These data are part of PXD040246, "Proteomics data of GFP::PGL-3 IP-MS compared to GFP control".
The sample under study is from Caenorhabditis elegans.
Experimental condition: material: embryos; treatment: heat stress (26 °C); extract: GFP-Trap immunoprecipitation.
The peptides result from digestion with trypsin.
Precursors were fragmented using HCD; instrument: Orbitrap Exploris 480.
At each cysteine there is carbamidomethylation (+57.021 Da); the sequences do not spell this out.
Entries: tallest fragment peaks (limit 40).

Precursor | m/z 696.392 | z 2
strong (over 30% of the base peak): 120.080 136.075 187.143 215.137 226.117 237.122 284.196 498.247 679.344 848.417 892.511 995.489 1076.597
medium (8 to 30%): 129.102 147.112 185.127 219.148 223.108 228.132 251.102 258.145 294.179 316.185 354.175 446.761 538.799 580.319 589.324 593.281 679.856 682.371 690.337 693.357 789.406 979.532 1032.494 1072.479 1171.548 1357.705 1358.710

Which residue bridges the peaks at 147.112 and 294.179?
The gap equals 147.067 and corresponds to phenylalanine (F), which has a residue mass of 147.068.

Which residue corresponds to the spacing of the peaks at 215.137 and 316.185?
A difference of 101.048 is observed; it matches threonine (T), residue mass 101.048.

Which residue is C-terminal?
Lysine, K.

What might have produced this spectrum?
TLTPSPISLSTFK
Assignment confidence: 99%

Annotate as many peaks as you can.
120.080 -> imm F; 129.102 -> y1-H2O; 147.112 -> y1; 187.143 -> a2; 215.137 -> b2; 294.179 -> y2; 316.185 -> b3; 446.761 -> y8++; 538.799 -> y10++; 580.319 -> y11-H2O++; 589.324 -> y11++; 682.371 -> y6; 892.511 -> y8; 979.532 -> y9; 1076.597 -> y10

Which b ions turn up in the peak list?
b2 and b3.